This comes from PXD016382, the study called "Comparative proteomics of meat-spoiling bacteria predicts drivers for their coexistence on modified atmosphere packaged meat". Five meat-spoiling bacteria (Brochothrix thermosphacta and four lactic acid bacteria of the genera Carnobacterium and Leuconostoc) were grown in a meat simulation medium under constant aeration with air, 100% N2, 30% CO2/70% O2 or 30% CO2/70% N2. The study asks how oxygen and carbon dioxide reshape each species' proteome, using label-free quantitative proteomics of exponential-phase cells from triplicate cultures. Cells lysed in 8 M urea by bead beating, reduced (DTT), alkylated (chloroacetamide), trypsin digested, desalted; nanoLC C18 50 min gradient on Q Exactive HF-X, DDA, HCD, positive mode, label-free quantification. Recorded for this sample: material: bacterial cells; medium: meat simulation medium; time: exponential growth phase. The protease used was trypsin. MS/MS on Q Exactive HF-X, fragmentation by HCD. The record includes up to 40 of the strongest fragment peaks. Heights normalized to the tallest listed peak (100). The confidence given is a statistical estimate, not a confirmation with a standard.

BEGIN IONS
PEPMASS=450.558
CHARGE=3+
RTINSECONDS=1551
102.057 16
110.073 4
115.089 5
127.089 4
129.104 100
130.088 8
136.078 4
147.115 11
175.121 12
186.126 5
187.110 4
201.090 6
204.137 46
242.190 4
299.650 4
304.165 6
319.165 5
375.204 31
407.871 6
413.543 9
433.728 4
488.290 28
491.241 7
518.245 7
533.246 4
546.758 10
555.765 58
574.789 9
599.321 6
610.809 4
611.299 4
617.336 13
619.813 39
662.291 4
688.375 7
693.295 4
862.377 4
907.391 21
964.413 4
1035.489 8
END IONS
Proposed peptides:
  M[Oxidation]KQEEAELAER	confident, 99%
Elemental formula: C54H92N16O22S; Monoisotopic mass: 1348.6293 Da; Bond coverage: 7 of 10; Order not fixed by the main ion series: M1-E4
What each peak is: 175.121 y1; 304.165 y2; 375.204 y3; 488.290 y4; 617.336 y5; 688.375 y6; 533.246 b4; 662.291 b5; 862.377 b7; 599.321 y5-H2O; 102.057 imm. E